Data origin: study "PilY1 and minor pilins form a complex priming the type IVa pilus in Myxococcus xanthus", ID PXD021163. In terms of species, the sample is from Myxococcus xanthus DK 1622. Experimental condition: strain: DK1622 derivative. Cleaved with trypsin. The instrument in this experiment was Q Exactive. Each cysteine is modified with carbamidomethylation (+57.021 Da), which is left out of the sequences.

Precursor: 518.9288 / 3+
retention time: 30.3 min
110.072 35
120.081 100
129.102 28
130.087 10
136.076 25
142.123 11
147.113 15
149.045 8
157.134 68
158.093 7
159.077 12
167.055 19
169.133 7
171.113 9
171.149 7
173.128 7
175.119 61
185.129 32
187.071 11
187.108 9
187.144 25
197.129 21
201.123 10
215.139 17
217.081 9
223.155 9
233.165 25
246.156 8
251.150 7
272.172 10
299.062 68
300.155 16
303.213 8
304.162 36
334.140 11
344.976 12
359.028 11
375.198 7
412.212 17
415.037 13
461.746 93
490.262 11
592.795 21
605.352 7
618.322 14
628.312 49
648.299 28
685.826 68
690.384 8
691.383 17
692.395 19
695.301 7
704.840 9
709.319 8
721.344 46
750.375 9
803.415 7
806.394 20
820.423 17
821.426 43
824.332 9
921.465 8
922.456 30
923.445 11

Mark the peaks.
175.119 -> y1 +R, 304.162 -> y2 +E, 412.212 -> y6^2+, 461.746 -> y7^2+ +V, 592.795 -> y9^2+ +FD, 628.312 -> y10^2+ +A, 685.826 -> y11^2+ +D, 721.344 -> y12^2+ +A, 185.129 -> b2 +LA, 300.155 -> b3 +D, 158.093 -> y1-17, 806.394 -> y6-17, 157.134 -> a2, 159.077 -> internal-AD-28, 169.133 -> internal-VP-28, 187.071 -> internal-AD, 197.129 -> internal-VP, 334.140 -> internal-DAF, 110.072 -> immonium H, 120.081 -> immonium F

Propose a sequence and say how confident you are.
LADAFDVPHREER (very strong, 99%)

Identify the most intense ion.
The signal at m/z 120.081 corresponds to immonium F, namely the immonium ion of phenylalanine.

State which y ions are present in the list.
y1, y2, y6, y7, y9, y10, y11 and y12.

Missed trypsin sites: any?
No cut occurred after R10, so the count is 1.

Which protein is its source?
Retron Mx162 reverse transcriptase (P23072), residues 128 to 140.